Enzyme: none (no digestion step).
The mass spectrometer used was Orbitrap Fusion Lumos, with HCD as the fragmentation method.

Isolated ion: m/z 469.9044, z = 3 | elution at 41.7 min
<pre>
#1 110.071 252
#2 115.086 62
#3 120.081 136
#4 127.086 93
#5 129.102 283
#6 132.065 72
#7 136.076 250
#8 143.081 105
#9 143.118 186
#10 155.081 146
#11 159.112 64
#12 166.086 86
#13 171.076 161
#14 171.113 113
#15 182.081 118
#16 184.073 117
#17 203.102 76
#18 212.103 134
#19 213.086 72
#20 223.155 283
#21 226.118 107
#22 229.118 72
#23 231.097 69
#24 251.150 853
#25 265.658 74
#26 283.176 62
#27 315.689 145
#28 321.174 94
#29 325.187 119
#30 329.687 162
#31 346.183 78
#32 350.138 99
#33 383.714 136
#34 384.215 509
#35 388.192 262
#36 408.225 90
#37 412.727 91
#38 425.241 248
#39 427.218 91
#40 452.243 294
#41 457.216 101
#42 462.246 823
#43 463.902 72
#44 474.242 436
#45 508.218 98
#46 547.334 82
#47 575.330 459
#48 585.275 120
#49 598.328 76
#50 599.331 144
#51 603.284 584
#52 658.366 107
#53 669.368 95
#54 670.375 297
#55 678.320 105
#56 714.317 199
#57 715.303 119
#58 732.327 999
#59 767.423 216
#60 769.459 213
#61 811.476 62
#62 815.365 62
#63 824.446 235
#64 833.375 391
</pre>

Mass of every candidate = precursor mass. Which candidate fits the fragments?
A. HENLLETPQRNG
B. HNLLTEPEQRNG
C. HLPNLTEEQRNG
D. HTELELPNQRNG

Result: C, HLPNLTEEQRNG. Matched b and y fragment ions: 2 for A, 3 for B, 8 for C and 2 for D.

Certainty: almost certain
Ions assigned: 110.071 immonium H; 203.102 internal TE-CO; 212.103 internal PN; 213.086 internal TE-H2O; 223.155 a2; 231.097 internal TE; 251.150 b2; 325.187 internal LPN; 329.687 b6-H2O^2; 346.183 y3; 457.216 y4-NH3; 462.246 b4; 463.902 precursor-H2O^3; 474.242 y4; 547.334 a5; 575.330 b5; 585.275 y5-H2O; 603.284 y5; 658.366 b6-H2O; 714.317 y6-H2O; 715.303 y6-NH3; 732.327 y6; 815.365 y7-H2O; 833.375 y7